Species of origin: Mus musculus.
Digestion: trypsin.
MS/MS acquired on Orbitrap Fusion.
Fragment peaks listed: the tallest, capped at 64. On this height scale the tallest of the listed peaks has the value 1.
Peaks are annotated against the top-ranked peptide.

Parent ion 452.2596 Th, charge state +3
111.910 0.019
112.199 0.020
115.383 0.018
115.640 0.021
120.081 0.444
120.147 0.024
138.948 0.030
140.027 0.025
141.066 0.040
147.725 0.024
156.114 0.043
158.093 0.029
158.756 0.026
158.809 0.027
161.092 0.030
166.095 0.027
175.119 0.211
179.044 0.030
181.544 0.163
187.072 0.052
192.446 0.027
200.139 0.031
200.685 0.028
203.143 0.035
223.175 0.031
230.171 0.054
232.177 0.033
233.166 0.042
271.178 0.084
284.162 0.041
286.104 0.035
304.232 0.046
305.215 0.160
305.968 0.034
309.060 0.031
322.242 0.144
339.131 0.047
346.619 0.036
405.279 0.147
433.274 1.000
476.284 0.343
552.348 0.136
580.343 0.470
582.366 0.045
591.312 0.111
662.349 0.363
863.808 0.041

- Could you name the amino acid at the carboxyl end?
  R, arginine.

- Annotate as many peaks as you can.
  {"120.081": "immonium F", "158.093": "y_1-NH3", "175.119": "y_1", "187.072": "internal AD", "271.178": "y_2-NH3", "305.215": "whole tag", "405.279": "a_1", "433.274": "b_1", "476.284": "y_4", "552.348": "a_2", "580.343": "b_2", "591.312": "y_5", "662.349": "y_6"}

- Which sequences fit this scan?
  (tmtpro)-QFIADSTLR - 0.99

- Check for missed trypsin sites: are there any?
  Missed cleavages: none.